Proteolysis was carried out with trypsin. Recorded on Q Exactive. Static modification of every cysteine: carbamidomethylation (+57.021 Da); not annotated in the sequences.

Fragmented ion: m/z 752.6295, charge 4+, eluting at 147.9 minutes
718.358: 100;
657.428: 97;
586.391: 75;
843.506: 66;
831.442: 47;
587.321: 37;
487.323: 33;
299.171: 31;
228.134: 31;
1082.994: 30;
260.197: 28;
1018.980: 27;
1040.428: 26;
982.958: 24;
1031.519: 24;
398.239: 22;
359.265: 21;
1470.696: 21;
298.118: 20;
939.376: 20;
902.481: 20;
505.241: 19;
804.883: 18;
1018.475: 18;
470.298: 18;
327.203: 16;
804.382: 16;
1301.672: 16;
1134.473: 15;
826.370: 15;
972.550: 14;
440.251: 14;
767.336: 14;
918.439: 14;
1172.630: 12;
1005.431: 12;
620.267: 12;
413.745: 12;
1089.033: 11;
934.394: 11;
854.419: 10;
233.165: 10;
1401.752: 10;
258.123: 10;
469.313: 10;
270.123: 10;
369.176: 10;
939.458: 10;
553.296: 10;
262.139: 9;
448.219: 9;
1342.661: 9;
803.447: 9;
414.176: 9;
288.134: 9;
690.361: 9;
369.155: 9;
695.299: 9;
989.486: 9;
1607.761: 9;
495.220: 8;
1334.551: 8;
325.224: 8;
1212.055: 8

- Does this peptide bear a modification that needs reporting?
  No, none to report.

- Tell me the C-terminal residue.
  The residue is lysine (K).

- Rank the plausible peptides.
  KDVDFLIAEYFEHVEEAEWAVQVLK
Estimated confidence: 0.99

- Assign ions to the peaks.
  m/z 657.428: y(6)
m/z 586.391: y(5)
m/z 843.506: y(7)
m/z 487.323: y(4)
m/z 299.171: int AVQ
m/z 228.134: int VQ
m/z 1082.994: b(18)++
m/z 260.197: y(2)
m/z 1018.980: b(17)++ isotope
m/z 982.958: b(16)++
m/z 398.239: int AVQV
m/z 359.265: y(3)
m/z 1470.696: b(12)
m/z 902.481: b(8)
m/z 804.883: b(13)++ isotope
m/z 1018.475: b(17)++
m/z 470.298: y(4)-NH3
m/z 327.203: int VQV
m/z 804.382: b(13)++
m/z 1301.672: y(11)
m/z 972.550: y(8)
m/z 918.439: b(15)++
m/z 1172.630: y(10)
m/z 413.745: y(7)-NH3++
m/z 1089.033: y(18)++
m/z 258.123: int WA
m/z 469.313: y(4)-H2O
m/z 414.176: int FEH
m/z 1607.761: b(13)
m/z 495.220: int EHVE